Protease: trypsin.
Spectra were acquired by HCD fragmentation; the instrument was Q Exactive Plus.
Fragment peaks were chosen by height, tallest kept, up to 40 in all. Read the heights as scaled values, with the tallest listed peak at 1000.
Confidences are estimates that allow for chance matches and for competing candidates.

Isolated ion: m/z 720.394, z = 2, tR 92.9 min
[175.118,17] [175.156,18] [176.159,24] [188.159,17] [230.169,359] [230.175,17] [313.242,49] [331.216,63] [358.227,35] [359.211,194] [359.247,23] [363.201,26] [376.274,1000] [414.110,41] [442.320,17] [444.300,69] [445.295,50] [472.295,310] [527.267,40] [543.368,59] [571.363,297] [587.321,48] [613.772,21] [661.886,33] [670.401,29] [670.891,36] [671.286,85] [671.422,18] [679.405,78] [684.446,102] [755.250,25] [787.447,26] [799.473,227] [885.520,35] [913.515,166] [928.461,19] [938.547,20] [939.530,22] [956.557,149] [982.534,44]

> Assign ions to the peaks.
230.17 (intact tag), 331.22 (a1), 359.21 (b1), 359.25 (y1-NH3), 376.27 (y1), 444.30 (a2), 472.30 (b2), 527.27 (y2), 543.37 (a3), 571.36 (b3), 684.45 (b4), 799.47 (b5), 885.52 (a6), 913.52 (b6)

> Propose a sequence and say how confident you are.
[TMT6plex]-ELVLDNC[Trioxidation]K[TMT6plex]
Reliability: 0.90